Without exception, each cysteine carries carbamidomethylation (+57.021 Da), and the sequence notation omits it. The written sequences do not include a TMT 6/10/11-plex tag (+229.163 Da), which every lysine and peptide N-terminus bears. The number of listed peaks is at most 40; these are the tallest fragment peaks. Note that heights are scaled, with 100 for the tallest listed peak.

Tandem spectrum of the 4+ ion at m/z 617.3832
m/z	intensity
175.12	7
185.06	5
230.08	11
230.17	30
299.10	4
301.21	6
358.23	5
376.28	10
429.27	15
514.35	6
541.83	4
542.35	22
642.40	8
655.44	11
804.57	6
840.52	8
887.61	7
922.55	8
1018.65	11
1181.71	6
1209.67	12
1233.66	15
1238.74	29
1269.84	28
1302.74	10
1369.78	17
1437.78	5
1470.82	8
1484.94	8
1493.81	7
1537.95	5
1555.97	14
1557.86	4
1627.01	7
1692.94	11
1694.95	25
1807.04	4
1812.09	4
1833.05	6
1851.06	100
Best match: QAIINAAASQPPKKVSR
Conf.: secure
Other possibilities: none
Intensity explained: 34%
Bond coverage: 9 of 16
Protein match: Zinc finger protein 532 (ZNF532, Q9HCE3)
Fragment matches:
175.12	7	y(1)
185.06	5	n/a
230.08	11	n/a
230.17	30	tag ion
299.10	4	n/a
301.21	6	n/a
358.23	5	b(1)
376.28	10	n/a
429.27	15	b(2)
514.35	6	a(3)
541.83	4	n/a
542.35	22	b(3)
642.40	8	n/a
655.44	11	b(4)
804.57	6	n/a
840.52	8	b(6)
887.61	7	n/a
922.55	8	n/a
1018.65	11	n/a
1181.71	6	n/a
1209.67	12	n/a
1233.66	15	n/a
1238.74	29	n/a
1269.84	28	y(7)
1302.74	10	n/a
1369.78	17	n/a
1437.78	5	n/a
1470.82	8	n/a
1484.94	8	y(9)
1493.81	7	n/a
1537.95	5	y(10)-H2O
1555.97	14	y(10)
1557.86	4	n/a
1627.01	7	y(11)
1692.94	11	n/a
1694.95	25	n/a
1807.04	4	n/a
1812.09	4	y(13)
1833.05	6	n/a
1851.06	100	n/a

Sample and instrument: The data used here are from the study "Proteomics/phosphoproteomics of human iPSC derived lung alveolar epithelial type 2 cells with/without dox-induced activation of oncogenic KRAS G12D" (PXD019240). The specimen is from Homo sapiens. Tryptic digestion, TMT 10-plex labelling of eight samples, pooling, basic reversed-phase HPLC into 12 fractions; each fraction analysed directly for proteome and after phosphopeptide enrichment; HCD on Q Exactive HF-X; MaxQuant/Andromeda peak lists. Digest: trypsin. Note that the instrument was Q Exactive HF-X. Note that fragments of known charge are reported as if singly charged.